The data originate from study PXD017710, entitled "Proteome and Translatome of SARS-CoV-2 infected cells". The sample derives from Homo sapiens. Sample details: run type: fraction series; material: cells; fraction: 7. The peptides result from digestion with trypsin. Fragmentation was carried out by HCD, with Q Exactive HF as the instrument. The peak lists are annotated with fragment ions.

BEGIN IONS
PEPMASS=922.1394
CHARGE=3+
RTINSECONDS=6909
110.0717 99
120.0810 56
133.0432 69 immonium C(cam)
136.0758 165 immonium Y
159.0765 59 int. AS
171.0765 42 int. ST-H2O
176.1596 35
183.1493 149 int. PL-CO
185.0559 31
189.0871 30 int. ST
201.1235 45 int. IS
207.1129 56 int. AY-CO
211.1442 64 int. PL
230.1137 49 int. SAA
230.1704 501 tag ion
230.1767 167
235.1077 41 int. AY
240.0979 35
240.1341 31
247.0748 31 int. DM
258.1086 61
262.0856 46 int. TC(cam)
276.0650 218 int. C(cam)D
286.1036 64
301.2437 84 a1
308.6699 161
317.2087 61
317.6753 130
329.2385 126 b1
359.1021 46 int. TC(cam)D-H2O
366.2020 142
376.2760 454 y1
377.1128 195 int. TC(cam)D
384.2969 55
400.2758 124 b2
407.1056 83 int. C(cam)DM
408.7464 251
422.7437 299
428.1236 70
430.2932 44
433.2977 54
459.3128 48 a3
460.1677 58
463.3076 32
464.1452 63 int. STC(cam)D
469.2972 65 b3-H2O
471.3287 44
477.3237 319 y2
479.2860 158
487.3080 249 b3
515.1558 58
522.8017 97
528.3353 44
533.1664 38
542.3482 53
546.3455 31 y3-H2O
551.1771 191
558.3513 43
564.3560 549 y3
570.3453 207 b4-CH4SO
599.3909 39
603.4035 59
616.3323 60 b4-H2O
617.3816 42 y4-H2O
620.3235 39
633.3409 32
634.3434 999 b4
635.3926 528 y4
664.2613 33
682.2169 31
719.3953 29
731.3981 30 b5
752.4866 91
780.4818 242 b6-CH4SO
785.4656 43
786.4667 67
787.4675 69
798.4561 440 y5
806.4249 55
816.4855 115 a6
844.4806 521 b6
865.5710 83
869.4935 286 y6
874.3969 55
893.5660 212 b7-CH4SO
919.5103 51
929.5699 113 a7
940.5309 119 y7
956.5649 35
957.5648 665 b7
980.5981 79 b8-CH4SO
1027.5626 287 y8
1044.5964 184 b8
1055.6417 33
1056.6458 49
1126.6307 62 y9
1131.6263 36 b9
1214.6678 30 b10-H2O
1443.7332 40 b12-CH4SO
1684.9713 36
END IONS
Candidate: (tmt)-VASM(ox)PLISSTC(cam)DMVSAAYASTK(tmt) - 0.99
Modified residues: a TMT 6/10/11-plex tag on the N-terminus, oxidation on M4, carbamidomethylation on C11 and a TMT 6/10/11-plex tag on K22 | Molecular formula: C112[13C]8H200N26[15N]2O39S3 | Cleavages seen: 18 of 21 | Species: Homo sapiens | Order not fixed by the main ion series: T10-M13